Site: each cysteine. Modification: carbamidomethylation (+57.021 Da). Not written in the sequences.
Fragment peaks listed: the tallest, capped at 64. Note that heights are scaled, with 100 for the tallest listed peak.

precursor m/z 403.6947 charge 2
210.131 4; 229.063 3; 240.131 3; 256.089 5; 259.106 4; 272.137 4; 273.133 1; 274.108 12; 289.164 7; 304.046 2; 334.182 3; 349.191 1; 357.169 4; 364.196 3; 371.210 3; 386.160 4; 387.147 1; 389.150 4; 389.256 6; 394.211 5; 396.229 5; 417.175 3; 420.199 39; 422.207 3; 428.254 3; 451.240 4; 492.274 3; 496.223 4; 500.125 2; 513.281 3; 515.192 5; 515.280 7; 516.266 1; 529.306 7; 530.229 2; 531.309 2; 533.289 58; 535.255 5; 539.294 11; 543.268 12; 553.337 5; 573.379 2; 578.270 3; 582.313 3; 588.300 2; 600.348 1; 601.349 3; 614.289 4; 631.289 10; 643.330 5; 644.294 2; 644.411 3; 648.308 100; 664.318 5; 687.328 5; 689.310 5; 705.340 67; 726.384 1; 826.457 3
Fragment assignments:
b(3)-H2O	256.089
y(2)-NH3	272.137
b(3)	274.108
y(2)	289.164
y(3)	420.199
y(4)-H2O	515.280
y(4)-NH3	516.266
y(4)	533.289
y(5)-NH3	631.289
y(5)	648.308
y(6)-H2O	687.328
y(6)	705.340
Peptide matches: {"TGDLMNR": "very high, 99%"}
Modifications: none
Molecular formula: C31H55N11O12S
Order not shown by the fragments: N6-R7

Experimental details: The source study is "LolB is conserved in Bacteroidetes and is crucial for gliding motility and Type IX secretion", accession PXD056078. Sample organism: Flavobacterium johnsoniae. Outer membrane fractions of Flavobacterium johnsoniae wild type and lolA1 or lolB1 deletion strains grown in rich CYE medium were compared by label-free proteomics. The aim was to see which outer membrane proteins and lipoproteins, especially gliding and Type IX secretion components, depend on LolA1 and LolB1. Peptides were generated by digestion with trypsin. Recorded on timsTOF Pro.